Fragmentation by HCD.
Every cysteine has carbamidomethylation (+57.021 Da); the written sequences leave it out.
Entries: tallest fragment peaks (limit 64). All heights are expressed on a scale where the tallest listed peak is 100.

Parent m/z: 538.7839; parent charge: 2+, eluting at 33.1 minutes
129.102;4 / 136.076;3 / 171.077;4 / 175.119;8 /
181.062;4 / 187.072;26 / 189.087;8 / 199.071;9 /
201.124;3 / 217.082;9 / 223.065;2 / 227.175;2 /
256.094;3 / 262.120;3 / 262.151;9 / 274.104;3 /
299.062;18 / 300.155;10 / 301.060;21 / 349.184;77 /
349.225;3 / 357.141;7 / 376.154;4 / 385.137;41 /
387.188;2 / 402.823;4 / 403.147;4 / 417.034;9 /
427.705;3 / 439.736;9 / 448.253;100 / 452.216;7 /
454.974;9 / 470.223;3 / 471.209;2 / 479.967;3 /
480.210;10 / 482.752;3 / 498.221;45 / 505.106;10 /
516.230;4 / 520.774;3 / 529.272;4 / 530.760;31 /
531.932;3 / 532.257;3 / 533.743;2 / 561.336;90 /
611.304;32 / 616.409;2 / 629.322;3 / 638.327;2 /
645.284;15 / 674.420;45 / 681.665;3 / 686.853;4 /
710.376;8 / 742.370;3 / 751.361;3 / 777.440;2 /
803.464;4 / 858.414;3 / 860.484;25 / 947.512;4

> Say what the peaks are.
y1	175.119
y2	262.151
y3	349.184
y4	448.253
y5	561.336
y6	674.420
y7	803.464
y8	860.484
y9	947.512
b2	217.082
b3	274.104
b4	403.147
b5	516.230
b2-H2O	199.071
b3-H2O	256.094
b4-H2O	385.137
b5-H2O	498.221
b6-H2O	611.304
b7-H2O	710.376
a2	189.087
internal-GE	187.072
internal-LL	227.175
internal-GEL	300.155
internal-SGEL	387.188

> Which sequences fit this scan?
ESGELLVSSR, probability 99%

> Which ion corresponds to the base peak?
Peak m/z 448.253 -> y4: the last 4 residues (VSSR), charge 1+.

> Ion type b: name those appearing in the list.
b2, b3, b4 and b5.